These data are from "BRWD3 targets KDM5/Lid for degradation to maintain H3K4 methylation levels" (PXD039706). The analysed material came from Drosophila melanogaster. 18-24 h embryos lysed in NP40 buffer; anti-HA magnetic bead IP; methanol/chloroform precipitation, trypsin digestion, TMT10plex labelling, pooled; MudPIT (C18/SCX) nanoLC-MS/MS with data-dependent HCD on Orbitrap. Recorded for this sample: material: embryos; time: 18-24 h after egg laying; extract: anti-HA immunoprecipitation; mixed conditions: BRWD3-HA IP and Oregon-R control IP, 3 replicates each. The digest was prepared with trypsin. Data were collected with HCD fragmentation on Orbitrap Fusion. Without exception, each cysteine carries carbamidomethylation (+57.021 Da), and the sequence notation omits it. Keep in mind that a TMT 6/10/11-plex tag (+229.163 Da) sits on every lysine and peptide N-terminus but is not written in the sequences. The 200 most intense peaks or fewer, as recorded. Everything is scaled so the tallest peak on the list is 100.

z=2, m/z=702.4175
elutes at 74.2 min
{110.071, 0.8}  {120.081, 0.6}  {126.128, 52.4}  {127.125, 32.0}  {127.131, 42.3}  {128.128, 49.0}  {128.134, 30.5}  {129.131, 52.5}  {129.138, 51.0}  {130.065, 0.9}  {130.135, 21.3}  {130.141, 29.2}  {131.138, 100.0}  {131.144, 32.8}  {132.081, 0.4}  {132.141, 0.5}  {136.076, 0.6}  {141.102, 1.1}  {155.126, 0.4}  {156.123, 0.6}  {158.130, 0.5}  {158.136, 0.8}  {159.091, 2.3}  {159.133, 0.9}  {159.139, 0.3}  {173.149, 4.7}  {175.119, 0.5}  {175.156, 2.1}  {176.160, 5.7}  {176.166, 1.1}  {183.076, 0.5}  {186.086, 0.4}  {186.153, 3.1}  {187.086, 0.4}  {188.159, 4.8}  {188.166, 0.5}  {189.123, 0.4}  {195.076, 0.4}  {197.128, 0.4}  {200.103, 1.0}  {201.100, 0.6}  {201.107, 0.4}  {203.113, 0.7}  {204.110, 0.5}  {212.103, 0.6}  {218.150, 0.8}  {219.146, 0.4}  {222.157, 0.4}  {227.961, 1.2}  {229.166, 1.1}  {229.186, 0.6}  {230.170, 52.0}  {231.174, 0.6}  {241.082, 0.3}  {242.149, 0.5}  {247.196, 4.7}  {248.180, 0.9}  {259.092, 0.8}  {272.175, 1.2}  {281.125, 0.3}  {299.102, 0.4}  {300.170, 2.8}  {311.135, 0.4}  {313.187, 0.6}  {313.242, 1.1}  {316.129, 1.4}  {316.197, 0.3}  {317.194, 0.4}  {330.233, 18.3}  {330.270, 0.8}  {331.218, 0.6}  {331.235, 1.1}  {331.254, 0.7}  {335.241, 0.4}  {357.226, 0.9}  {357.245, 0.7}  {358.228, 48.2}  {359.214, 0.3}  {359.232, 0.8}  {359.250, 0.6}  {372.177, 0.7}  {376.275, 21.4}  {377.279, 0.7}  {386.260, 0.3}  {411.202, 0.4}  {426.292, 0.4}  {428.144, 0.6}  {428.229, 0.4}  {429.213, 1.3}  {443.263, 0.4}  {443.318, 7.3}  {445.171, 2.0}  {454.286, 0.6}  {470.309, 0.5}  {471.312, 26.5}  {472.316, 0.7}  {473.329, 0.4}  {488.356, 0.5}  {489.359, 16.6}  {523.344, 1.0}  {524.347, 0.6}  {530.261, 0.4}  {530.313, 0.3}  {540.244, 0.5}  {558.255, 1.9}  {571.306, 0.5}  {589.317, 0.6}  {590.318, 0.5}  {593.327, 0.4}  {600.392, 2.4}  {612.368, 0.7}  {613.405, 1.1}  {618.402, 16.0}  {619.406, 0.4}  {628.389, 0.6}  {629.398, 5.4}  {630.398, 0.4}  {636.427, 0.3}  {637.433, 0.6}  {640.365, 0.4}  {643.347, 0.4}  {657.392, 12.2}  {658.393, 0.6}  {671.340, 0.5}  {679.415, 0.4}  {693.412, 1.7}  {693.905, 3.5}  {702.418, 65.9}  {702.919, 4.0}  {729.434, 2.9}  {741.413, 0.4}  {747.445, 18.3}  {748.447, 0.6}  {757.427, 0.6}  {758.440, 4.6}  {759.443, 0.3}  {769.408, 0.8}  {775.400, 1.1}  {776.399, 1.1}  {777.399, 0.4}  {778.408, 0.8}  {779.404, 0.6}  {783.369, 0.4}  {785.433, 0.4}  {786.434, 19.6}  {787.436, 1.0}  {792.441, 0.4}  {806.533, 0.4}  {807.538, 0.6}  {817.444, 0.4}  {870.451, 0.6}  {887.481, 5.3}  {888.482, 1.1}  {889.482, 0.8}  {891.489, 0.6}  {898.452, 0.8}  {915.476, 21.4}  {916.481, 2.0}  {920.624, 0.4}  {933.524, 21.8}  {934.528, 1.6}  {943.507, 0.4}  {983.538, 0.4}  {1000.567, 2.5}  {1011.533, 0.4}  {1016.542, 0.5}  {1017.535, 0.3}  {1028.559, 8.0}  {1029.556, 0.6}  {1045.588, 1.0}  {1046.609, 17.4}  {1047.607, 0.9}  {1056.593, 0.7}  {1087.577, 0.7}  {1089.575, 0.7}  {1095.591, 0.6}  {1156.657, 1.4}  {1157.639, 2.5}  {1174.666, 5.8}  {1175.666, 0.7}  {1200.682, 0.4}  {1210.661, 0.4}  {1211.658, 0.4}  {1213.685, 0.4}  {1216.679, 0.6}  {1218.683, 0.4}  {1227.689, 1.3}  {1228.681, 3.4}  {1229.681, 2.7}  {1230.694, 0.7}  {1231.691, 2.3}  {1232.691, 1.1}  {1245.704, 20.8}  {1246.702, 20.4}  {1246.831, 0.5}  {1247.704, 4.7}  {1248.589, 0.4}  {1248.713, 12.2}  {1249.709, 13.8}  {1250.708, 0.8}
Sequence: QLWEELK (0.99)
Chemical formula: C60[13C]8H108N12[15N]2O17; Monoisotopic mass: 1402.8226 Da; Precursor error: -1.5 ppm; Bond coverage: 6 of 6; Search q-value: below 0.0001; Protein: Karst, isoform E (kst, A8JNJ6); Position in protein: 3338-3344; Order taken from the database: none
Assigned peaks:
* 376.28 = y1
* 489.36 = y2
* 618.40 = y3
* 747.45 = y4
* 933.52 = y5
* 1046.61 = y6
* 358.23 = b1
* 471.31 = b2
* 657.39 = b3
* 786.43 = b4
* 915.48 = b5
* 1028.56 = b6
* 359.25 = y1-NH3
* 600.39 = y3-H2O
* 729.43 = y4-H2O
* 454.29 = b2-NH3
* 640.37 = b3-NH3
* 769.41 = b4-NH3
* 898.45 = b5-NH3
* 1011.53 = b6-NH3
* 330.23 = a1
* 443.32 = a2
* 629.40 = a3
* 758.44 = a4
* 887.48 = a5
* 1000.57 = a6
* 693.41 = p-H2O++
* 693.91 = p-NH3++
* 702.42 = p++
* 241.08 = int. EE-H2O
* 259.09 = int. EE
* 272.18 = int. LW-CO
* 300.17 = int. LW
* 316.13 = int. WE
* 372.18 = int. EEL
* 411.20 = int. LWE-H2O
* 429.21 = int. LWE
* 445.17 = int. WEE
* 558.26 = int. LWEE
* 159.09 = imm W
* 230.17 = cleaved tag
* 126.13 = tag reporter
* 127.13 = tag reporter
* 127.13 = tag reporter
* 128.13 = tag reporter
* 128.13 = tag reporter
* 129.13 = tag reporter
* 129.14 = tag reporter
* 130.14 = tag reporter
* 130.14 = tag reporter
* 131.14 = tag reporter
* 131.14 = tag reporter
* 132.14 = tag reporter iso1
* 231.17 = cleaved tag iso1
* 331.24 = a1 iso1
* 359.23 = b1 iso1
* 377.28 = y1 iso1
* 472.32 = b2 iso1
* 619.41 = y3 iso1
* 630.40 = a3 iso1
* 658.39 = b3 iso1
* 702.92 = p++ iso1
* 748.45 = y4 iso1
* 759.44 = a4 iso1
* 787.44 = b4 iso1
* 888.48 = a5 iso1
* 889.48 = a5 iso2
* 916.48 = b5 iso1
* 934.53 = y5 iso1
* 1029.56 = b6 iso1
* 1047.61 = y6 iso1